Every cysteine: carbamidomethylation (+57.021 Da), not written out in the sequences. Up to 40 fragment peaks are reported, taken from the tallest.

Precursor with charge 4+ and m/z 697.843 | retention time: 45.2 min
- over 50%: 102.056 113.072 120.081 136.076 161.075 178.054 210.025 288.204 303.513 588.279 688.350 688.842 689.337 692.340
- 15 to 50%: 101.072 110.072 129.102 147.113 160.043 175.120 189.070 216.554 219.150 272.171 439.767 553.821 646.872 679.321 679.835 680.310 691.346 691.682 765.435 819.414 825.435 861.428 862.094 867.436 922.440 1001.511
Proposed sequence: GMM(+15.99)TTIHSYTNDQSVLDLPHKDLR
Conf.: fairly confident, 85%
Close rivals: GM(+15.99)MTTIHSYTNDQSVLDLPHKDLR [doubtful, 5%]
Modified residues: oxidation on M3
Matched intensity: 29%
Bond coverage: 8 of 23
From protein: Glyceraldehyde-3-phosphate dehydrogenase (gap, A0ABT6TRD7)
Residues: 173-196
Neutral mass: 2787.343 Da
Order not shown by the fragments: G1-M2, M3-T10, N11-Q13, S14-V15, L16-D17, P19-D22
Peak annotations under the best match:
m/z 101.072: immonium Q
m/z 110.072: immonium H
m/z 136.076: immonium Y
m/z 161.075: a2
m/z 175.120: y1
m/z 189.070: b2
m/z 288.204: y2
m/z 439.767: y7++
m/z 553.821: y9++
m/z 646.872: y11++
m/z 765.435: y6
m/z 825.435: y14++
m/z 867.436: y22+++

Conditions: The sample is from Cohnella sp. Cleavage enzyme: trypsin. Setup: Q Exactive HF, HCD.